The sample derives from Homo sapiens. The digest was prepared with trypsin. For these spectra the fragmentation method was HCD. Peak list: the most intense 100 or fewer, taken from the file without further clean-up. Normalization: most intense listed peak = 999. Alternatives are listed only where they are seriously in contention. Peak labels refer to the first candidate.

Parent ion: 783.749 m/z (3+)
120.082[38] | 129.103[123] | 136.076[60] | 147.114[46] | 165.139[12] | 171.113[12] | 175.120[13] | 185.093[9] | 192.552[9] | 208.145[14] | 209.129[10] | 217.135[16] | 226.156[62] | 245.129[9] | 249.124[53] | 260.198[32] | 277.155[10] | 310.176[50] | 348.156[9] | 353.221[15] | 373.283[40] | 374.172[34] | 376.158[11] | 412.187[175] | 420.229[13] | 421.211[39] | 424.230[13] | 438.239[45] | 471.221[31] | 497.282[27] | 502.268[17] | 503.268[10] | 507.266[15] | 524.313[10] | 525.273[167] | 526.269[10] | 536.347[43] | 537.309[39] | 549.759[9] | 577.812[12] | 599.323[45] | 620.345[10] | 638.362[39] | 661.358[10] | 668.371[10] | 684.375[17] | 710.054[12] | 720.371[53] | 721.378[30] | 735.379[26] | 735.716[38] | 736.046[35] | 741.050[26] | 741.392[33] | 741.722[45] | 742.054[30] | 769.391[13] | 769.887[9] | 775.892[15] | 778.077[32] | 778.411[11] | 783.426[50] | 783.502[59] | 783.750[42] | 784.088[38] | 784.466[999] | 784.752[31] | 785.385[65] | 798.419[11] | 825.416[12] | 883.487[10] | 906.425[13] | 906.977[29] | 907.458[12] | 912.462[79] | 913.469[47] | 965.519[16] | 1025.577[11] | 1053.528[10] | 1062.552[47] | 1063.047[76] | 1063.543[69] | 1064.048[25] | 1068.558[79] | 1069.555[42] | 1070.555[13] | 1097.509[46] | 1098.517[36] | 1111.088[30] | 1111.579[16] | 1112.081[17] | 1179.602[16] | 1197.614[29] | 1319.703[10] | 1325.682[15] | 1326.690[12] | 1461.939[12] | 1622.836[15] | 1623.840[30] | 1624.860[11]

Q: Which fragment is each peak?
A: y1-18 = 129.103; y9 = 1068.558; y7 = 912.462; y18^2 iso1 = 1063.047; y18^2 iso2 = 1063.543; b2 = 226.156; imm(Y) = 136.076; y2 = 310.176; y18^2 = 1062.552; y7 iso1 = 913.469; y1 = 147.114; y3 = 438.239; b5 = 599.323; precursor^3 = 783.750; y9 iso1 = 1069.555; y3-17 = 421.211; y4 = 537.309; imm(F) = 120.082; precursor^3 iso1 = 784.088; internal PFE = 374.172; precursor-17^3 = 778.077; y19^2 = 1111.088; b16^2 = 906.977; y19^3 = 741.050; y18^2 iso3 = 1064.048; internal PFEK = 502.268; y5 = 684.375; y10-17 = 1179.602; y14 = 1622.836; b2-18 = 208.145; y9 iso2 = 1070.555; y3-18 = 420.229; y6 = 798.419; precursor-17^3 iso1 = 778.411; internal PFEK iso1 = 503.268; b2-17 = 209.129; y9-17^2 = 526.269; y18-18^2 = 1053.528; b12-17^2 = 661.358

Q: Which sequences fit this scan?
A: KPPFEKPSIEQGVNNFVQYK
Confidence: confident, 99%
Other possibilities: nothing close